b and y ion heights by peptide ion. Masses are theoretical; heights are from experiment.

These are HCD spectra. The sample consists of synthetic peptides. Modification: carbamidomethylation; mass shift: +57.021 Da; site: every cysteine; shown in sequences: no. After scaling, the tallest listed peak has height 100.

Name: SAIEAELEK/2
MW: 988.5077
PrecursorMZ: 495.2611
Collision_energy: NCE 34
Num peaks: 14
147.113 14 y1
159.076 34 b2
272.160 9 b3
276.155 21 y2
389.239 29 y3
401.203 1 b4
416.227 8 y7(2+)
472.240 1 b5
518.282 14 y4
589.319 65 y5
601.283 1 b6
718.362 100 y6
831.446 46 y7
902.483 4 y8

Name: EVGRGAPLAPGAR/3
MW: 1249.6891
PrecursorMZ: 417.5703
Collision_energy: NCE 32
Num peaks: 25
175.119 14 y1
200.619 44 y4(2+)
236.137 1 y5(2+)
246.156 2 y2
285.653 2 b6(2+)
303.178 26 y3
334.180 9 b7(2+)
341.206 2 y7(2+)
376.724 6 y8(2+)
390.722 1 b8(2+)
400.230 100 y4
426.240 1 b9(2+)
442.241 2 b4
471.267 26 y5
499.262 2 b5
511.796 11 y11(2+)
561.331 2 y12(2+)
570.299 19 b6
584.352 7 y6
667.352 1 b7
681.404 4 y7
752.441 15 y8
780.436 18 b8
809.463 1 y9
851.473 6 b9

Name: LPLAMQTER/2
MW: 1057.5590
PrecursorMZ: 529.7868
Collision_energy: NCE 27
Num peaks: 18
175.119 2 y1
211.144 19 b2
304.162 1 y2
324.228 5 b3
332.658 1 y5(2+)
395.265 4 b4
405.209 3 y3
424.718 2 y7(2+)
473.245 100 y8(2+)
526.306 1 b5
533.268 6 y4
654.364 1 b6
664.308 15 y5
735.345 26 y6
755.412 1 b7
848.429 22 y7
884.455 1 b8
945.482 7 y8

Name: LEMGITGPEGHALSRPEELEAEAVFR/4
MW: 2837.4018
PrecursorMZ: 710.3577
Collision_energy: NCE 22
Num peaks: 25
175.119 1 y1
243.134 57 b2
374.174 4 b3
431.196 6 b4
492.293 3 y4
544.280 7 b5
621.336 1 y5
637.662 2 y17(3+)
645.322 11 y11(2+)
645.328 11 b6
702.349 3 b7
713.027 5 y19(3+)
723.373 2 y12(2+)
732.034 26 y20(3+)
765.717 60 y21(3+)
803.412 11 y22(3+)
822.419 48 y23(3+)
823.431 9 y14(2+)
823.920 2 b16(2+)
866.099 100 y24(3+)
909.113 11 y25(3+)
927.479 2 y16(2+)
1069.037 2 y19(2+)
1097.548 3 y20(2+)
1148.072 2 y21(2+)

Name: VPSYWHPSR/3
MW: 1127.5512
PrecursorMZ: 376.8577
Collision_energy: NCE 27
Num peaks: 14
175.119 20 y1
180.106 15 y3(2+)
197.128 8 b2
248.635 10 y4(2+)
262.151 6 y2
341.675 18 y5(2+)
359.204 100 y3
423.206 18 y6(2+)
466.722 80 y7(2+)
496.263 45 y4
515.249 92 y8(2+)
682.342 34 y5
845.405 17 y6
932.437 18 y7

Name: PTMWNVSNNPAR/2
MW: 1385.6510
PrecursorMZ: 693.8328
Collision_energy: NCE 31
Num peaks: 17
175.119 9 y1
199.108 42 b2
246.156 1 y2
330.148 24 b3
343.209 18 y3
457.252 9 y4
516.228 8 b4
529.262 2 y9(2+)
571.295 13 y5
630.270 11 b5
658.327 100 y6
729.339 9 b6
757.395 47 y7
871.438 100 y8
1057.517 96 y9
1188.558 63 y10
1289.606 29 y11

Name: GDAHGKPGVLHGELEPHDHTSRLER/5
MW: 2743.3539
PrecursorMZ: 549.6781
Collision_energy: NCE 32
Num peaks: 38
173.056 5 b2
175.119 8 y1
338.509 2 y8(3+)
357.189 4 b11(3+)
381.152 10 b4
381.217 4 y6(2+)
384.195 20 y9(3+)
410.209 6 b9(2+)
416.546 100 y10(3+)
419.211 5 b13(3+)
438.173 3 b5
449.746 45 y7(2+)
456.905 5 b14(3+)
466.751 6 b10(2+)
497.255 6 y12(3+)
499.920 3 b15(3+)
507.260 38 y8(2+)
535.281 14 b11(2+)
559.276 13 y14(3+)
563.791 4 b12(2+)
566.268 12 b6
575.789 28 y9(2+)
604.963 42 y15(3+)
616.299 8 b18(3+)
624.316 64 y10(2+)
628.313 21 b13(2+)
642.657 5 y16(3+)
661.986 3 b19(3+)
684.855 8 b14(2+)
688.837 6 y11(2+)
727.038 24 y19(3+)
745.379 11 y12(2+)
749.376 27 b15(2+)
809.900 4 y13(2+)
819.411 6 b9
838.411 15 y14(2+)
906.940 6 y15(2+)
932.495 11 b10

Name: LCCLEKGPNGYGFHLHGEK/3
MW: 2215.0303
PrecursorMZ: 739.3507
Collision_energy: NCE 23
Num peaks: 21
147.113 5 y1
274.122 49 b2
333.177 6 y3
360.693 4 y6(2+)
434.153 10 b3
462.738 5 y8(2+)
470.236 12 y4
572.780 3 y10(2+)
676.279 5 b5
678.328 6 y12(2+)
706.839 21 y13(2+)
770.886 20 y14(2+)
817.366 5 b14(2+)
835.408 21 y15(2+)
873.908 10 b15(2+)
891.950 23 y16(2+)
924.469 12 y8
942.438 9 b16(2+)
971.965 100 y17(2+)
1035.470 11 b18(2+)
1051.980 13 y18(2+)

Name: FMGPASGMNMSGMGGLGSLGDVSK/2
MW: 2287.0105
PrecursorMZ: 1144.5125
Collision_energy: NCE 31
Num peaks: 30
147.113 21 y1
234.145 71 y2
279.116 11 b2
333.213 45 y3
336.138 19 b3
448.240 25 y4
504.228 18 b5
505.262 84 y5
591.260 6 b6
618.346 42 y6
648.281 5 b7
705.378 38 y7
762.399 100 y8
779.321 6 b8
875.483 15 y9
893.364 10 b9
932.505 31 y10
976.947 24 y21(2+)
989.526 100 y11
1005.458 23 y22(2+)
1024.405 7 b10
1120.567 23 y12
1177.588 80 y13
1264.620 88 y14
1395.661 48 y15
1509.704 49 y16
1640.744 20 y17
1697.766 37 y18
1784.798 29 y19
1855.835 5 y20